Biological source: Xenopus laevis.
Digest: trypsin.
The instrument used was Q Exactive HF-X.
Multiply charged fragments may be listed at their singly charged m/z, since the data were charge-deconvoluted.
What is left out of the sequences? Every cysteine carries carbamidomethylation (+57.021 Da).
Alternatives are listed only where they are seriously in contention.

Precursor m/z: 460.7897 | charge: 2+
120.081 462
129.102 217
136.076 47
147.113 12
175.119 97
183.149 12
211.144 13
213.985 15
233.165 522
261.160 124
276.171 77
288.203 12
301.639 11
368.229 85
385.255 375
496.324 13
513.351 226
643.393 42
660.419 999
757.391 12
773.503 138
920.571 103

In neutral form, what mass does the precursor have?
With 1.00728 as the proton mass, (m/z − 1.00728) × 2 = 919.565 Da.

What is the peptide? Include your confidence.
FIFKPLR
Certainty: very strong, 99%
Runners-up: -

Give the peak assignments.
y1 (175.119), y2 (288.203), y3 (385.255), y4 (513.351), y5 (660.419), y6 (773.503), b2 (261.160), y3-NH3 (368.229), y4-NH3 (496.324), y5-NH3 (643.393), a2 (233.165), precursor (920.571), PL-CO internal (183.149), PL internal (211.144), FK internal (276.171), imm(F) (120.081)

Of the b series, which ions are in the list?
b2.

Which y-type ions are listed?
y1, y2, y3, y4, y5 and y6.